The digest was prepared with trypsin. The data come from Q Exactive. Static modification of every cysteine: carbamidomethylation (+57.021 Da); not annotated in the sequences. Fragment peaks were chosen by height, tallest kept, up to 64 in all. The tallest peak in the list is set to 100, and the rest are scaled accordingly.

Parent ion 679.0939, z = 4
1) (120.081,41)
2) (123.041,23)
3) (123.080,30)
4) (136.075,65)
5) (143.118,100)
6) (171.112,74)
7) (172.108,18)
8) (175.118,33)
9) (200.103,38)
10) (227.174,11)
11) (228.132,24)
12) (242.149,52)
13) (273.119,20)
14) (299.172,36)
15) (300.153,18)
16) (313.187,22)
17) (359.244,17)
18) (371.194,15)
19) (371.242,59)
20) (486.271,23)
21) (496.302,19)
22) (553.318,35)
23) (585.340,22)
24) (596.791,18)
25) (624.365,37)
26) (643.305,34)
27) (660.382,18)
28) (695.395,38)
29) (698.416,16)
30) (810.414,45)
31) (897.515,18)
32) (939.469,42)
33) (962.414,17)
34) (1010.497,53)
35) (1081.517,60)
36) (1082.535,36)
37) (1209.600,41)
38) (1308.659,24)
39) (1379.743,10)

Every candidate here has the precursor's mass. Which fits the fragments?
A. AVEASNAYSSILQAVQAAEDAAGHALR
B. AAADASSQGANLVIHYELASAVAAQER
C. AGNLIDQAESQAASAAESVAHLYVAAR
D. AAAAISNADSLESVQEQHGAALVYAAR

A: AVEASNAYSSILQAVQAAEDAAGHALR.

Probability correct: 0.99
Interpreted peaks:
mz,ion
143.118,a2
171.112,b2
136.075,Imm-Y
1081.517,y11
1010.497,y10
242.149,internal LQ
810.414,y8
939.469,y9
1209.600,y12
695.395,y7
200.103,internal QA
624.365,y6
299.172,internal QAV
553.318,y5
643.305,b7
175.118,y1
228.132,internal VQ
1308.659,y13
313.187,internal LQA
273.119,internal ASN
496.302,y4
172.108,internal QA-CO
300.153,b3
596.791,y12-NH3^2
962.414,b10-H2O
359.244,y3
371.194,b4
227.174,internal IL